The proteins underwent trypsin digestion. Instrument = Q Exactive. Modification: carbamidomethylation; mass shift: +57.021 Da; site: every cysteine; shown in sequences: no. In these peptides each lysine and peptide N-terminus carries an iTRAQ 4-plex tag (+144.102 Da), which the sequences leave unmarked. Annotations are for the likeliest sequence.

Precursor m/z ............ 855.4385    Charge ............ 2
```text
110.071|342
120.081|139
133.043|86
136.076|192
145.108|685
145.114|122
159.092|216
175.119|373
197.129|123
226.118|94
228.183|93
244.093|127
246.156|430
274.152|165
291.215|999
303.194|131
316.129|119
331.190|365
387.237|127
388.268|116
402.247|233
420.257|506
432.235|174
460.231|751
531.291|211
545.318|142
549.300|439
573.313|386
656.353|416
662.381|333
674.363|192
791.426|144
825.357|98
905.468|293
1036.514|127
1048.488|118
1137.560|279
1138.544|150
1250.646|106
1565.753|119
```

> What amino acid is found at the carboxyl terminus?
Lysine (K).

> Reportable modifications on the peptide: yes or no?
The answer is no.

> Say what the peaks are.
whole tag = 145.108 | imm W = 159.092 | int(NE) = 244.093 | y1 = 291.215 | a1 = 303.194 | b1 = 331.190 | y2-H2O = 402.247 | y2 = 420.257 | a2 = 432.235 | b2 = 460.231 | y3-H2O = 531.291 | a3 = 545.318 | y3 = 549.300 | b3 = 573.313 | b4-H2O = 656.353 | y4 = 662.381 | b4 = 674.363 | y5 = 791.426 | y6 = 905.468 | y7 = 1036.514 | b7 = 1048.488 | y8 = 1137.560 | y9 = 1250.646

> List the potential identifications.
WEITMNEIEEK, probability 0.99

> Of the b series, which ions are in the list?
b1, b2, b3, b4 and b7.

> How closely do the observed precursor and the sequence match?
By calculation the m/z is 855.4366, which means an error of +2.3 ppm.